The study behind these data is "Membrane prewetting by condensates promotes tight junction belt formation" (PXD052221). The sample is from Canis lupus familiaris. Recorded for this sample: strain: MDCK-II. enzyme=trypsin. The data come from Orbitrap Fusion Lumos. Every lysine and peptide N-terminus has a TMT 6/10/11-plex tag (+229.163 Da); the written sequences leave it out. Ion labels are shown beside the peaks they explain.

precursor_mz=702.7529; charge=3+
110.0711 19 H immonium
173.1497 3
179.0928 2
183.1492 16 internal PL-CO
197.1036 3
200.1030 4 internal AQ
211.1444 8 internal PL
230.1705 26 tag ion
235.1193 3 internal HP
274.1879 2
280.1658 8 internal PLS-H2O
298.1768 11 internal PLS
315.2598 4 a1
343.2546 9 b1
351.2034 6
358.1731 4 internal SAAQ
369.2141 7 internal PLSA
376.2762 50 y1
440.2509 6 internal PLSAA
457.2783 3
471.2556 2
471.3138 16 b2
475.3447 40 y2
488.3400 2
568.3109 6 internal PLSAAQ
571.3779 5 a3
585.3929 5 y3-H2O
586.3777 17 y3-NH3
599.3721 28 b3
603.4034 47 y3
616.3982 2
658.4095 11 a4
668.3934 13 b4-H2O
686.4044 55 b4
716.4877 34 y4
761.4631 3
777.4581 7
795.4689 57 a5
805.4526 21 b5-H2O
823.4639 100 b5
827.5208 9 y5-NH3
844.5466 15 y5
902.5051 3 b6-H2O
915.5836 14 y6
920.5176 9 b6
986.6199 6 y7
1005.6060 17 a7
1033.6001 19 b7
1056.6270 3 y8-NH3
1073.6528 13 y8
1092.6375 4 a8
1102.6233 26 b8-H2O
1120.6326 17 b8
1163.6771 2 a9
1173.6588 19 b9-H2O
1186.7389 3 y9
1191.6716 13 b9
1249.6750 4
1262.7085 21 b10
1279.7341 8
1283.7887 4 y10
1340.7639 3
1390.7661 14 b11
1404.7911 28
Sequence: LQQSHPLSAAQIQVK
Conf.: high, 99%
Calculated mass: 2105.2363 Da | Precursor error: +0.3 ppm | Share of listed intensity explained: 92% | Bonds covered: 14 of 14 | Measured neutral mass: 2105.237 Da | Stretches of unproven order: none